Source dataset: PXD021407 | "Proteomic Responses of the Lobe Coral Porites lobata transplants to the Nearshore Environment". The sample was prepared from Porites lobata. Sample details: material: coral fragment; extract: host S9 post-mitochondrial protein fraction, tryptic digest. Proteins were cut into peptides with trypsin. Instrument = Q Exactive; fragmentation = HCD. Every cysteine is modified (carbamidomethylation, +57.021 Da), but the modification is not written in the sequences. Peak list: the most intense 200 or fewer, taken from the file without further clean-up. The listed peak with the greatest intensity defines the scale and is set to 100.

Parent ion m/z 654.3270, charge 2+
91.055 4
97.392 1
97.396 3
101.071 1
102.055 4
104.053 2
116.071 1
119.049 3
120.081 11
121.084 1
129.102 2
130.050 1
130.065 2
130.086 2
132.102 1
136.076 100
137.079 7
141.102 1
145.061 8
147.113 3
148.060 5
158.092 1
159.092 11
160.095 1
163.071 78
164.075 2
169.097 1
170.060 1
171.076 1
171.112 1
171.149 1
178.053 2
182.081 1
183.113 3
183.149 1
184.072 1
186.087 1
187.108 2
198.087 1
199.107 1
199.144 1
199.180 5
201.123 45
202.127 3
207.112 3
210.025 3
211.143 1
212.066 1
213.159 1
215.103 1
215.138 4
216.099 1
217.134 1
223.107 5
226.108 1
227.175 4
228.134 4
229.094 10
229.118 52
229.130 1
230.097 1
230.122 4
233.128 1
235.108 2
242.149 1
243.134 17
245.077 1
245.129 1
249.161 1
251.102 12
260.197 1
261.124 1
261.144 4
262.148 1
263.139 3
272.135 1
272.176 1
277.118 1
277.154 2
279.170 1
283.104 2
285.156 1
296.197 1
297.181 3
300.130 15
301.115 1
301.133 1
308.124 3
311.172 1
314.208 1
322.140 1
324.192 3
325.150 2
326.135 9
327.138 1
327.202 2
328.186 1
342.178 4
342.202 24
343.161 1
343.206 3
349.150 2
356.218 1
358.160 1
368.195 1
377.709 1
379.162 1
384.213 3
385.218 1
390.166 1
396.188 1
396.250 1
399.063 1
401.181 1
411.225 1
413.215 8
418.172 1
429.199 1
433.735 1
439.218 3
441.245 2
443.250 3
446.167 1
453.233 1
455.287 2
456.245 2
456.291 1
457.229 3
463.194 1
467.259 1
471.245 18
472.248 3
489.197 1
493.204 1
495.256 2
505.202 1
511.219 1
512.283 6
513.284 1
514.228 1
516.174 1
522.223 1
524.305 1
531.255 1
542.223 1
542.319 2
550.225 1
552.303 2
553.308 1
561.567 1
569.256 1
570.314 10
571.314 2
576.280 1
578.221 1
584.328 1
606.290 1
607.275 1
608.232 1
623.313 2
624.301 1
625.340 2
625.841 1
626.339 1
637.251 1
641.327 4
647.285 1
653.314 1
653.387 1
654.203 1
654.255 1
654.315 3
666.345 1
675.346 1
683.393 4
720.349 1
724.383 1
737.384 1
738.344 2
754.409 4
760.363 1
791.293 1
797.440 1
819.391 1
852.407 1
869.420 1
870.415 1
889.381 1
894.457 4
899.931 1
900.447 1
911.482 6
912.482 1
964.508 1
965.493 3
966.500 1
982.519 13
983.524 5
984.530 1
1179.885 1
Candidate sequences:
- DLLEVLNNAYSG - 99%
PTMs: none
Molecular formula: C57H90N14O21
Calculated mass: 1306.6405 Da
Precursor error: -0.8 ppm
Matched intensity: 74%
Source protein: Uncharacterized protein (PLOB_00035492, A0ABN8MWE1)
Cleavage: one end was not made by the enzyme
Fragment assignments:
- 136.076: imm. Y
- 163.071: y2+
- 229.118: b2+
- 201.123: a2+
- 342.202: b3+
- 471.245: b4+
- 243.134: int LE
- 300.130: int NNA
- 982.519: b9+
- 251.102: int YS
- 229.094: int NN
- 570.314: b5+
- 326.135: y3+
- 413.215: int LNNA
- 145.061: y2-H2O+
- 137.079: imm. Y 13C
- 911.482: b8+
- 223.107: int YS-CO
- 983.524: b9+ 13C
- 199.180: int LL-CO
- 228.134: int LN
- 342.178: int LNN
- 215.138: int LE-CO
- 230.122: b2+ 13C
- 894.457: b8-NH3+
- 227.175: int LL
- 683.393: b6+
- 102.055: imm. E
- 202.127: a2+ 13C
- 308.124: y3-H2O+
- 965.493: b9-NH3+
- 472.248: b4+ 13C
- 343.206: b3+ 13C
- 443.250: a4+
- 324.192: b3-H2O+
- 207.112: int AY-CO
- 552.303: b5-H2O+
- 235.108: int AY
- 542.319: a5+
- 738.344: y7+
- 164.075: y2+ 13C
- 571.314: b5+ 13C
- 456.245: int EVLN
- 327.202: int VLN
- 349.150: int NAY
- 441.245: int VLNN
- 455.287: int LLEV
- 797.440: b7+
- 301.133: int NNA 13C
- 964.508: b9-H2O+
- 912.482: b8+ 13C
- 186.087: int NA
- 314.208: a3+
- 463.194: int NNAY
- 379.162: y4-H2O+
- 213.159: int VL
- 158.092: int NA-CO
- 322.140: int AYS
- 493.204: y5-H2O+
- 327.138: y3+ 13C
- 453.233: b4-H2O+
- 356.218: int LLE
- 966.500: b9-NH3+ 13C
- 819.391: y8-H2O+
- 608.232: y6-NH3+
- 511.219: y5+
- 984.530: b9+ 13C2
- 230.097: int NN 13C
- 456.291: int LLEV 13C
- 553.308: b5-H2O+ 13C